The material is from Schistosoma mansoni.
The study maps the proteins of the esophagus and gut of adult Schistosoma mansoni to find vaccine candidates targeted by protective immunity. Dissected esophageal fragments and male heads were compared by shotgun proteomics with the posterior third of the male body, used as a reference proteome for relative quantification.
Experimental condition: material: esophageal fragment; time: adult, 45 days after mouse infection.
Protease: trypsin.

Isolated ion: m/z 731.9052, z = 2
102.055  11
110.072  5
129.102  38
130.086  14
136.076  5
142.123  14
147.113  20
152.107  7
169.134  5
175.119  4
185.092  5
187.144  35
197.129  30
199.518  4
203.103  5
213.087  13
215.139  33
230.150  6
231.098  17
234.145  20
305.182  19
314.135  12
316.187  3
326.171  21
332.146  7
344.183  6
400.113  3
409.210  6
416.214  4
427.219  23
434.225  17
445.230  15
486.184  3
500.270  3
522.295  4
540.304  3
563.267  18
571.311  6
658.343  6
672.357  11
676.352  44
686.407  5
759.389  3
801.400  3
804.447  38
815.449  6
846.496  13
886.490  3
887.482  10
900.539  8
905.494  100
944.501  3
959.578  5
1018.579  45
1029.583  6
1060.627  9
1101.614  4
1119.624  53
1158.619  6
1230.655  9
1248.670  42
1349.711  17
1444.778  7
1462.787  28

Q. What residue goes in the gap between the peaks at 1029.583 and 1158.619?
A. With a residue mass of 129.043, glutamate (E) matches the gap of 129.036.

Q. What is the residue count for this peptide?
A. Length: 13 residues.

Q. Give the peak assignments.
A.
147.11	y1 +K
234.15	y2 +S
305.18	y3 +A
434.23	y4 +E
563.27	y5 +E
676.35	y6 +L
804.45	y7 +K
905.49	y8 +T
1018.58	y9 +L
1119.62	y10 +T
1248.67	y11 +E
1349.71	y12 +T
215.14	b2 +LT
344.18	b3 +E
445.23	b4 +T
900.54	b8
1029.58	b9 +E
1158.62	b10 +E
129.10	y1-H2O
130.09	y1-NH3
416.21	y4-H2O
658.34	y6-H2O
887.48	y8-H2O
1101.61	y10-H2O
1230.66	y11-H2O
197.13	b2-H2O
326.17	b3-H2O
427.22	b4-H2O
540.30	b5-H2O
187.14	a2
316.19	a3
203.10	internal TE-CO
213.09	internal TE-H2O
230.15	internal TK
231.10	internal TE
314.14	internal TET-H2O
332.15	internal TET
500.27	internal KLEE
102.06	immonium E

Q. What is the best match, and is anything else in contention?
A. LTETLTKLEEASK
Assignment confidence: 99%
Other candidates: -